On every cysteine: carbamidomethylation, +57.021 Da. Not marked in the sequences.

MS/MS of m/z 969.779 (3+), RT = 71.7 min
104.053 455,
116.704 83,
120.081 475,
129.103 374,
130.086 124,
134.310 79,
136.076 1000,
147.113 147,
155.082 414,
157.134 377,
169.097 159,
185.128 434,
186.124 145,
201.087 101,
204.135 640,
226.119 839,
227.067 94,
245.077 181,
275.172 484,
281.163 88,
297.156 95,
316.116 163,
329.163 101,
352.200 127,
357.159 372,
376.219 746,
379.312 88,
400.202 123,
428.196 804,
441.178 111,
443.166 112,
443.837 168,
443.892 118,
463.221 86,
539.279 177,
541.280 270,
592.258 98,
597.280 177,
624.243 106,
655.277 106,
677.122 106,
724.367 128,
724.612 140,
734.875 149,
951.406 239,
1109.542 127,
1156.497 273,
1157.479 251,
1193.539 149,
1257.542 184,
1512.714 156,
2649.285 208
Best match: LAEDYYNVPGAMALAATGDEMNAYTAGK (confidence 90%)
Calculated monoisotopic mass: 2906.3103 Da
Backbone bonds with an ion: 12 of 27
Observed mass: 2906.315 Da
Order not fixed by the main ion series: L1-A2, E3-Y5, Y6-A11, M12-A13, L14-A16, G18-M21, N22-A23
Explained peaks: immonium M at 104.053, y1-H2O at 129.103, y1-NH3 at 130.086, immonium Y at 136.076, y1 at 147.113, PG internal at 155.082, a2 at 157.134, b2 at 185.128, y2-H2O at 186.124, AE internal at 201.087, y2 at 204.135, PGA internal at 226.119, ED-H2O internal at 227.067, ED internal at 245.077, y3 at 275.172, AED internal at 316.116, PGAM internal at 357.159, y4 at 376.219, PGAMA internal at 428.196, YYN internal at 441.178, y5 at 539.279, PGAMAL internal at 541.280, b5 at 592.258, y7 at 724.367, b8-NH3 at 951.406, y11 at 1156.497, b11 at 1193.539, y12 at 1257.542, y15 at 1512.714

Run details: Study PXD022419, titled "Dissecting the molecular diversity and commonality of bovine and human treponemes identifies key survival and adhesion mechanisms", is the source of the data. Experimental condition: material: cell pellet. Protease used: trypsin. Tandem mass spectra were obtained on Q Exactive.